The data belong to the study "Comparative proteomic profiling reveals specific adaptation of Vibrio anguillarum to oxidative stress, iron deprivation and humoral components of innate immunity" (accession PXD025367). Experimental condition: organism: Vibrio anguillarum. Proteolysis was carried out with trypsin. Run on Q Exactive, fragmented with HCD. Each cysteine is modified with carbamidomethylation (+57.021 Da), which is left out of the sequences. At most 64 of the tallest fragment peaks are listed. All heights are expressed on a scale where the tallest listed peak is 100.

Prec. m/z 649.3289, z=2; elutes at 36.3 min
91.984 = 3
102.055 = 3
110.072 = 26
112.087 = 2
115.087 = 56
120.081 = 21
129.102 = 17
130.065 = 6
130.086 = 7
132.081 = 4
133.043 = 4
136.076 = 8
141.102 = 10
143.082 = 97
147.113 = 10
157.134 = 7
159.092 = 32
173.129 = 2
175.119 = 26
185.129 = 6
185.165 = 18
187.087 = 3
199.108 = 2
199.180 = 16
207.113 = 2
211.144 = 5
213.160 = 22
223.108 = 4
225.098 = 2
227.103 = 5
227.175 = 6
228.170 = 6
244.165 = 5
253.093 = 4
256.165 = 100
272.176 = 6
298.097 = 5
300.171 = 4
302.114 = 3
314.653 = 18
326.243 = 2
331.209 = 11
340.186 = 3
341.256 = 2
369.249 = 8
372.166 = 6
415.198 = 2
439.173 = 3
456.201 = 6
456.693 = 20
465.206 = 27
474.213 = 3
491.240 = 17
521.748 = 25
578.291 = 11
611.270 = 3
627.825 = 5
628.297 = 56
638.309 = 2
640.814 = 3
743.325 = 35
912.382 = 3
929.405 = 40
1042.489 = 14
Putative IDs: {"(carb)-VLLWDHCGVR": "probable, 90%"}
Modifications: carbamylation on the N-terminus
Elemental formula: C57H88N18O15S
Calculated monoisotopic mass: 1296.6397 Da
Intensity explained: 80%
Observed mass: 1296.643 Da
Order taken from the database: G8-V9
Assigned peaks: 175.12 y1, 331.21 y3, 491.24 y4, 628.30 y5, 314.65 y5++, 743.33 y6, 372.17 y6++, 929.41 y7, 465.21 y7++, 1042.49 y8, 521.75 y8++, 578.29 y9++, 143.08 b1, 256.17 b2, 369.25 b3, 474.21 y4-NH3, 611.27 y5-NH3, 912.38 y7-NH3, 456.20 y7-H2O++, 456.69 y7-NH3++, 115.09 a1, 228.17 a2, 341.26 a3, 640.81 precursor-NH3++, 199.18 internal-LL-CO, 225.10 internal-DH-CO, 227.18 internal-LL, 253.09 internal-DH, 272.18 internal-LW-CO, 298.10 internal-HC, 300.17 internal-LW, 302.11 internal-WD, 415.20 internal-LWD, 439.17 internal-WDH, 110.07 immonium H, 112.09 immonium R-NH3, 133.04 immonium C(cam), 159.09 immonium W